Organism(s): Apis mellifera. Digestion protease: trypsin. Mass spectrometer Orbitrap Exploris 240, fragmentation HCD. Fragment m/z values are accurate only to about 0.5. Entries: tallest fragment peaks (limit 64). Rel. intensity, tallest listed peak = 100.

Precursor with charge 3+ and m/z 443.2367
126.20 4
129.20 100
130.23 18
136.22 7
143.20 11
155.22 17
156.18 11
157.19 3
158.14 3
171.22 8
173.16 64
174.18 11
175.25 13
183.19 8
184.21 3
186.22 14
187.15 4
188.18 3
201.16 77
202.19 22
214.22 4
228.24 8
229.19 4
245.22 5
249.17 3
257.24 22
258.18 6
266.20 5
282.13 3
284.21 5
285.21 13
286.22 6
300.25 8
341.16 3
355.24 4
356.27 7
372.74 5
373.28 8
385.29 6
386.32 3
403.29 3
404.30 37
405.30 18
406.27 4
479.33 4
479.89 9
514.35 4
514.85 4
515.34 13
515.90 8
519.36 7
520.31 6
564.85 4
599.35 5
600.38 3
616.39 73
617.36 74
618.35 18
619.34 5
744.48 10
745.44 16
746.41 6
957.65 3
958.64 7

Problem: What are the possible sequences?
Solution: AEVAGGVKPDAASR
Certainty: confident

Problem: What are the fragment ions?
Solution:
173.16 a2+
175.25 y1+
183.19 b2-H2O+
186.22 b4++
201.16 b2+
245.22 y2-NH3+
300.25 b3+
372.74 y7++
404.30 y4+
479.33 y10++
514.85 y11++
519.36 y5+
599.35 y6-NH3+
616.39 y6+
744.48 y7+
957.65 y10+

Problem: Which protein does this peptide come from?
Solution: Apolipophorins (LOC408961, A0A7M7SQ18), residues 306 to 319.

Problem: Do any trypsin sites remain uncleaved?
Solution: None present.

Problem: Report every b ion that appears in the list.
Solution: b2, b3 and b4.